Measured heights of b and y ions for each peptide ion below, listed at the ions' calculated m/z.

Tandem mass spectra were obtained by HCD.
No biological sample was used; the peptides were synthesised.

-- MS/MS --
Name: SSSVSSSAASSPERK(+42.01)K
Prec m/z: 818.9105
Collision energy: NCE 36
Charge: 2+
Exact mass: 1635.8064
mz, I, label
147.113, 0.02, y1
175.071, 0.12, b2
262.103, 0.21, b3
317.218, 0.02, y2
361.172, 0.10, b4
448.204, 0.03, b5
473.319, 0.16, y3
551.796, 0.05, y10 2+
595.312, 0.05, y11 2+
638.828, 0.18, y12 2+
688.362, 0.03, y13 2+
699.415, 0.43, y5
731.878, 0.05, y14 2+
786.447, 0.32, y6
873.479, 0.59, y7
944.516, 0.71, y8
1015.553, 0.54, y9
1102.585, 0.51, y10
1189.617, 0.57, y11
1276.649, 1.00, y12
1375.718, 0.04, y13

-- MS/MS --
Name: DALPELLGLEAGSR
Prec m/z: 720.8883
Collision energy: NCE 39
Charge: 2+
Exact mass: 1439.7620
mz, I, label
175.119, 0.12, y1
187.071, 0.31, b2
300.155, 0.10, b3
319.172, 0.06, y3
390.210, 0.33, y4
397.208, 0.03, b4
519.252, 0.14, y5
526.251, 0.03, b5
571.314, 0.02, y11 2+
632.336, 0.12, y6
639.335, 0.03, b6
689.358, 1.00, y7
752.419, 0.02, b7
802.442, 0.69, y8
915.526, 0.58, y9
1044.568, 0.29, y10
1141.621, 0.98, y11

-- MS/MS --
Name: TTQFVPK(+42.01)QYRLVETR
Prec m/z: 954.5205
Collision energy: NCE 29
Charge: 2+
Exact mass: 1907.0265
mz, I, label
175.119, 0.25, y1
276.167, 1.00, y2
331.161, 0.21, b3
405.209, 0.06, y3
478.230, 0.41, b4
504.278, 0.02, y4
577.298, 0.07, b5
617.362, 0.06, y5
666.375, 0.21, y10 2+
715.909, 0.09, y11 2+
789.444, 0.07, y12 2+
853.473, 0.09, y13 2+
903.997, 0.03, y14 2+
936.526, 0.03, y7
1291.679, 0.03, b10
1331.743, 0.21, y10
1430.811, 0.03, y11
1503.832, 0.03, b12
1632.874, 0.52, b13
1733.922, 0.04, b14

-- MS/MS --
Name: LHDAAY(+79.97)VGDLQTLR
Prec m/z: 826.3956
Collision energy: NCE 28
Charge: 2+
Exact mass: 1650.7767
mz, I, label
175.119, 0.17, y1
251.150, 1.00, b2
288.203, 0.03, y2
366.177, 0.46, b3
389.251, 0.04, y3
437.214, 0.27, b4
508.251, 0.25, b5
517.309, 0.07, y4
630.393, 0.36, y5
745.420, 0.04, y6
751.281, 0.31, b6
769.854, 0.42, y13 2+
802.442, 0.42, y7
850.349, 0.21, b7
901.510, 0.34, y8
1022.398, 0.12, b9
1135.482, 0.05, b10
1144.540, 0.38, y9
1215.577, 0.35, y10
1286.614, 0.41, y11
1401.641, 0.87, y12

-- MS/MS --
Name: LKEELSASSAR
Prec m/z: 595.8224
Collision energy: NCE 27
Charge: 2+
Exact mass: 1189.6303
mz, I, label
175.119, 0.01, y1
242.186, 0.28, b2
333.188, 0.01, y3
371.229, 0.12, b3
420.220, 0.07, y4
491.257, 0.10, y5
500.271, 0.09, b4
539.280, 0.44, y10 2+
578.289, 0.38, y6
613.356, 0.09, b5
691.373, 0.21, y7
700.388, 0.03, b6
771.425, 0.03, b7
820.416, 0.29, y8
949.458, 1.00, y9
1077.553, 0.01, y10

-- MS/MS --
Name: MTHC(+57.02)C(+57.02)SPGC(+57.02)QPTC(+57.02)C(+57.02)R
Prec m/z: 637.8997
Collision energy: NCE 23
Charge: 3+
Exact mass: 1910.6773
mz, I, label
175.119, 0.01, y1
335.150, 0.02, y2
347.144, 0.30, y5 2+
370.154, 0.01, b3
389.127, 0.02, b6 2+
411.173, 0.03, y6 2+
437.654, 0.02, b7 2+
466.165, 0.05, b8 2+
491.189, 0.04, y7 2+
495.180, 0.04, y3
530.185, 0.03, b4
546.180, 0.18, b9 2+
568.226, 0.18, y9 2+
596.228, 0.09, y4
610.209, 0.36, b10 2+
611.742, 0.02, y10 2+
658.736, 0.02, b11 2+
690.216, 0.04, b5
693.281, 1.00, y5
709.259, 0.01, b12 2+
777.248, 0.21, b6
821.339, 0.12, y6
931.322, 0.10, b8
981.370, 0.02, y7
1038.391, 0.02, y8
1091.353, 0.09, b9
1219.411, 0.12, b10

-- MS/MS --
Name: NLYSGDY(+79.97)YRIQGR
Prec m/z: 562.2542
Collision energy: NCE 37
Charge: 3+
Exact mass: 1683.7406
mz, I, label
175.119, 0.15, y1
228.134, 0.19, b2
232.140, 0.10, y2
315.196, 0.02, y5 2+
360.199, 0.14, y3
391.198, 0.07, b3
396.727, 0.07, y6 2+
473.283, 0.15, y4
518.242, 0.41, y7 2+
575.756, 0.07, y8 2+
604.266, 0.38, y9 2+
629.384, 0.02, y5
647.782, 1.00, y10 2+
729.314, 0.77, y11 2+
785.856, 0.02, y12 2+
792.448, 0.02, y6
1207.526, 0.02, y9

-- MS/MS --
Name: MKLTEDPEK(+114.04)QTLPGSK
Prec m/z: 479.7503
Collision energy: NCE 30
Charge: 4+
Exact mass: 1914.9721
mz, I, label
147.113, 0.08, y1
194.613, 0.20, y4 2+
234.145, 0.10, y2
260.143, 0.05, b2
291.166, 0.15, y3
359.676, 0.06, b6 2+
373.227, 0.06, b3
388.219, 1.00, y4
472.723, 0.01, b8 2+
474.274, 0.04, b4
486.777, 0.01, y8 2+
501.303, 0.03, y5
593.792, 0.02, b9 2+
599.825, 0.14, y10 2+
602.351, 0.04, y6
603.317, 0.07, b5
657.338, 0.02, y11 2+
657.822, 0.03, b10 2+
708.345, 0.08, b11 2+
718.344, 0.22, b6
730.409, 0.02, y7
815.397, 0.01, b7
944.439, 0.03, b8
972.547, 0.01, y8

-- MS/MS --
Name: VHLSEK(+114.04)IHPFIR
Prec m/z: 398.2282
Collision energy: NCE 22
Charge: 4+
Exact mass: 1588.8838
mz, I, label
175.119, 0.02, y1
237.135, 0.47, b2
266.666, 1.00, y4 2+
288.203, 0.06, y2
335.195, 0.08, y5 2+
342.207, 0.05, y7 3+
350.219, 0.17, b3
353.530, 0.05, b8 3+
385.221, 0.02, y8 3+
391.737, 0.27, y6 2+
404.719, 0.05, b6 2+
414.231, 0.06, y9 3+
435.271, 0.11, y3
437.251, 0.06, b4
451.926, 0.27, y10 3+
461.261, 0.01, b7 2+
472.598, 0.03, b11 3+
497.612, 0.39, y11 3+
512.806, 0.13, y7 2+
529.791, 0.19, b8 2+
532.324, 0.40, y4
566.293, 0.05, b5
577.327, 0.07, y8 2+
620.844, 0.24, y9 2+
669.383, 0.04, y5
708.393, 0.03, b11 2+
782.467, 0.02, y6
808.431, 0.01, b6
921.515, 0.01, b7

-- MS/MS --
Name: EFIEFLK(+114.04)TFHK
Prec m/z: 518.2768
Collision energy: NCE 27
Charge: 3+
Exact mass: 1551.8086
mz, I, label
147.113, 0.09, y1
277.118, 0.11, b2
284.172, 0.06, y2
387.716, 0.12, y5 2+
390.202, 0.06, b3
431.240, 0.06, y3
444.259, 0.23, y6 2+
517.793, 0.64, y7 2+
519.245, 0.01, b4
532.288, 0.20, y4
582.314, 1.00, y8 2+
638.856, 0.64, y9 2+
712.390, 0.06, y10 2+
774.426, 0.18, y5
887.510, 0.08, y6
1034.578, 0.07, y7
1163.621, 0.02, y8

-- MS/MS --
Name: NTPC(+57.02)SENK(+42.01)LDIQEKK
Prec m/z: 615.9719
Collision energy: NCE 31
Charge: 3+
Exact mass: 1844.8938
mz, I, label
147.113, 0.04, y1
216.098, 0.16, b2
275.208, 0.08, y2
323.200, 0.02, y5 2+
404.250, 0.04, y3
522.308, 0.02, y8 2+
532.309, 0.07, y4
579.330, 0.02, y9 2+
643.851, 0.02, y10 2+
645.393, 0.11, y5
687.367, 0.08, y11 2+
760.420, 0.20, y6
767.383, 0.17, y12 2+
803.299, 0.03, b7
815.909, 1.00, y13 2+
873.504, 0.12, y7
1043.609, 0.03, y8
1157.652, 0.04, y9
1373.727, 0.08, y11